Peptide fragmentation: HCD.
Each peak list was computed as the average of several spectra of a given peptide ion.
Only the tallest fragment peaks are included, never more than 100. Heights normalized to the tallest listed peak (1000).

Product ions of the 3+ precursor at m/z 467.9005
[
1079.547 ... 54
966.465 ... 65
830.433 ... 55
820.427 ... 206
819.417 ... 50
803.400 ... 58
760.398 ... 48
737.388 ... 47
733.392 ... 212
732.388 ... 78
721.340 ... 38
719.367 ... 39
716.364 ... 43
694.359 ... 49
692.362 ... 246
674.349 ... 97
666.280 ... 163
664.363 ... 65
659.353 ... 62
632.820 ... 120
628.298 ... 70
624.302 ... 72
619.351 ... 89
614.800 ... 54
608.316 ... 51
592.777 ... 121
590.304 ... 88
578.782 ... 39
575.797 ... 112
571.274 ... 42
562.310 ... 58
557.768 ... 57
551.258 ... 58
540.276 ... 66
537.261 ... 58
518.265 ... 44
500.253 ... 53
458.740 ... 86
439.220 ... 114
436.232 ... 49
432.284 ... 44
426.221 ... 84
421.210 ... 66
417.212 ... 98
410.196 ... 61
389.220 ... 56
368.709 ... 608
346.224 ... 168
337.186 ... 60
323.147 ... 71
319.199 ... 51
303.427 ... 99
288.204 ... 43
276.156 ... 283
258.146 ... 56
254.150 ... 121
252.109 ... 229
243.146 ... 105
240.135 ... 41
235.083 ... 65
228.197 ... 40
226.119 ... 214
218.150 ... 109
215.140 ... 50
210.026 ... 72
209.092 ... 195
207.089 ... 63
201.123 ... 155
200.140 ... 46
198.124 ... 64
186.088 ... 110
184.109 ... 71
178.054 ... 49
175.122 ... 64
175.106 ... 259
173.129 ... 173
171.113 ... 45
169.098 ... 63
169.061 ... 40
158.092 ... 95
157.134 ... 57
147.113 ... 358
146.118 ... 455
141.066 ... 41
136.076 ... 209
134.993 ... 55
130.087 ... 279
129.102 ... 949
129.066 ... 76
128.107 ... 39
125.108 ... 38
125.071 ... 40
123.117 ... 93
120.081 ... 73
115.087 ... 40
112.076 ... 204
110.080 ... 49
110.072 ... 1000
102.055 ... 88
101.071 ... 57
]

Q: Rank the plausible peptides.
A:
1. HNALDDARYQAK, almost certain

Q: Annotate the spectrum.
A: 101.071 = imm. Q; 110.072 = imm. H; 129.102 = y1-H2O; 130.087 = y1-NH3; 136.076 = imm. Y; 147.113 = y1; 200.140 = y2-H2O; 201.123 = y2-NH3; 218.150 = y2; 235.083 = b2-NH3; 252.109 = b2; 323.147 = b3; 368.709 = y6++; 417.212 = y7-H2O++; 426.221 = y7++; 436.232 = b4; 540.276 = y9++; 551.258 = b5; 575.797 = y10++; 592.777 = b10++; 624.302 = y11-NH3++; 628.298 = b11++; 632.820 = y11++; 666.280 = b6; 966.465 = y8; 1079.547 = y9